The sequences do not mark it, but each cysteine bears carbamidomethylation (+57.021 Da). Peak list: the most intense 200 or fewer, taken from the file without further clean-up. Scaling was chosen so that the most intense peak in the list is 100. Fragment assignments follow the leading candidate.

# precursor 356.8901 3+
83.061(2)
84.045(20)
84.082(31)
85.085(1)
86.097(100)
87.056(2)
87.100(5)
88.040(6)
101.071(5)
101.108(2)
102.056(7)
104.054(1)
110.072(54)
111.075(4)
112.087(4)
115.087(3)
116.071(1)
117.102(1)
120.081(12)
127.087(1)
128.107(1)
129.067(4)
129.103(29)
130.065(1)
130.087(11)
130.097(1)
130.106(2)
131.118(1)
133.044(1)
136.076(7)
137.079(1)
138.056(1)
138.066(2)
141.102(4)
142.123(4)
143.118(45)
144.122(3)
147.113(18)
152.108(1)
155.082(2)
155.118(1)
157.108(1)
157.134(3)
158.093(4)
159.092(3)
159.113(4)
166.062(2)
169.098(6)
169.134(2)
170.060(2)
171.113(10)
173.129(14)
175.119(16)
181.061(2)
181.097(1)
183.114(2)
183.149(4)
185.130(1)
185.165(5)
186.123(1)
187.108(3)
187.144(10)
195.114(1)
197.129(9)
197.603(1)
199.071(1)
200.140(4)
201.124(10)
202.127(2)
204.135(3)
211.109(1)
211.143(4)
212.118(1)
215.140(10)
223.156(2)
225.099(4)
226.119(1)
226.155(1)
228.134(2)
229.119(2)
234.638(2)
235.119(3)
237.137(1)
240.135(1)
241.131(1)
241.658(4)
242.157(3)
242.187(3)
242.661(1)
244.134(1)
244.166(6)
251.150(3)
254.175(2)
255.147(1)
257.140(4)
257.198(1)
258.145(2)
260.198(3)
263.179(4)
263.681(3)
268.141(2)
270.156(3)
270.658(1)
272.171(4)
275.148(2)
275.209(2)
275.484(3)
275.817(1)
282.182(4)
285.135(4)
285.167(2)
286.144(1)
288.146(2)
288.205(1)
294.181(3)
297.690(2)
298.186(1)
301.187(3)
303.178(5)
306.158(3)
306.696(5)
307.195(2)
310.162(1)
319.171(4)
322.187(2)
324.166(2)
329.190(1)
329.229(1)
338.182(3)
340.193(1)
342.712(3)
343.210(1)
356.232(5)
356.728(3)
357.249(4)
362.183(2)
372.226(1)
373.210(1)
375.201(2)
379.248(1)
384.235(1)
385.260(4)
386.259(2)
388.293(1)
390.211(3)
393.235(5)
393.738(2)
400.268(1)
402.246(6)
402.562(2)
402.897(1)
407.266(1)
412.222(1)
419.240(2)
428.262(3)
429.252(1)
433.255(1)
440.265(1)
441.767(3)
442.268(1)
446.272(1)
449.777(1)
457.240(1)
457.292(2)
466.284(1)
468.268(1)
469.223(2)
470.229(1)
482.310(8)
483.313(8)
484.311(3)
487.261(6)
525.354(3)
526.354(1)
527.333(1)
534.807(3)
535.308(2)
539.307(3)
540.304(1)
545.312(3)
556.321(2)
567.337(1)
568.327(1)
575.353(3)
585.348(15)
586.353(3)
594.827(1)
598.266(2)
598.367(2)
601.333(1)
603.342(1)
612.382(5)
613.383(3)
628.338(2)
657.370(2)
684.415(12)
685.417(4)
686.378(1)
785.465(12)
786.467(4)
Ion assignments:
imm L/I	86.097
a2	143.118
imm K-17	84.082
y1-18	129.103
imm Q-17	84.045
y1	147.113
y5	585.348
y7	785.465
y6	684.415
y1-17	130.087
b2	171.113
imm L/I iso1	87.100
imm Q	101.071
y7^2	393.235
y7 iso1	786.467
imm R-17	112.087
y6 iso1	685.417
y5 iso1	586.353
a2 iso1	144.122
y2	204.135
y6^2	342.712
y3	301.187
y2-17	187.108
y7^2 iso1	393.738
y4	457.292
imm K	101.108
y8^2	449.777
int(VQR)	384.235
int(ITVQ)	442.268
imm K-17 iso1	85.085
y5-17	568.327
y4-17	440.265
y2-18	186.123
Possible peptides: {"AVITVQRPGK": 0.99}
PTMs: none; Precursor error: +3.1 ppm; Share of listed intensity explained: 42%; Bond coverage: 8 of 9; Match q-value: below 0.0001; Protein: Laminin subunit beta-1 (Lamb1, P02469); Position in protein: 627-636; Residues whose order the peaks leave open: A1-V2

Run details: The sample analysed here came from Mus musculus. Experimental condition: strain: GAN-KP gastric cancer cells; material: extracellular vesicles from conditioned medium. Proteolytic enzyme: trypsin. Spectrometer: Q Exactive.